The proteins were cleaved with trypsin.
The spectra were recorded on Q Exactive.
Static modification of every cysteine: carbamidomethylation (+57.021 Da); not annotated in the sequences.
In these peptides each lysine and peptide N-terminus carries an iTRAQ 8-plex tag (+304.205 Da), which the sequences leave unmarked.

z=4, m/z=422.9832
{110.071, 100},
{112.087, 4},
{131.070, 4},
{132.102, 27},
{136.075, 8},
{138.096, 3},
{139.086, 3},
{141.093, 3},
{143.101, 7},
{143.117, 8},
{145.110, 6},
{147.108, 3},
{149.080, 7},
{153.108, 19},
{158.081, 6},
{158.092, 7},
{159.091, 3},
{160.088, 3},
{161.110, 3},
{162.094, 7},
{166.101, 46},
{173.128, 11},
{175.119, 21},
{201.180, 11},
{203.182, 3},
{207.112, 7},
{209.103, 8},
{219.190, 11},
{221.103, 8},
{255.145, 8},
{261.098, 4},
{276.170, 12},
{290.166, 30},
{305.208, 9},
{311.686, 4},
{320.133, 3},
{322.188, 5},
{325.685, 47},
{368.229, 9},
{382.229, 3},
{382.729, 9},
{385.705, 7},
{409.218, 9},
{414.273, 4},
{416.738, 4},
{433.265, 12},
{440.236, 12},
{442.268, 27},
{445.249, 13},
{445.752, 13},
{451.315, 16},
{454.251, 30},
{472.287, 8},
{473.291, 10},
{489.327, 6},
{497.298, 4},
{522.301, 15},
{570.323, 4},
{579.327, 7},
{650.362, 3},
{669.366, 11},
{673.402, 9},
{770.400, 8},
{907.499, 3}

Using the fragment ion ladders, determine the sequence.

A precursor at m/z 422.9832 with charge 4+ means a neutral mass of 1687.904 Da.

Here is the y series, read from the C-terminus and starting from water plus a proton (19.018):
y1 175.119: +156.101 = R
y2 322.188: +147.069 = F
y3 409.218: +87.030 = S
y4 522.301: +113.083 = L/I
y5 669.366: +147.065 = F
How far from the last y ion to MH+? 1019.54 = a gap, left open

b fragments, read from the N-terminus, starting with one proton (1.007):
b1 433.265: +432.258 = Q with the terminal +304.21
b2 570.323: +137.058 = H
b4 770.400: +200.077 = a gap (could be A + E, in either order)

Between the cleavages of b 770.400 and y 669.366, by the precursor mass: 250.15 = a gap (could be H + L/I, in either order)

What the steps support is QH{200.077}{250.15}FLSFR; they leave the rest open. I and L are not distinguished.

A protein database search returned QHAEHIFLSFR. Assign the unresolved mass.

200.077: AE, 200.080 by calculation
250.15: HI, 250.143 by calculation
The whole peptide comes to 1687.910 Da, against 1687.904 measured.

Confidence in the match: high, 99%
Marked peaks: 110.071 is immonium H, 112.087 is immonium R-17, 158.092 is y1-17, 175.119 is y1, 305.208 is whole tag, 322.188 is y2, 382.729 is y6-18^2, 385.705 is b4^2, 409.218 is y3, 433.265 is b1, 522.301 is y4, 570.323 is b2, 669.366 is y5, 770.400 is b4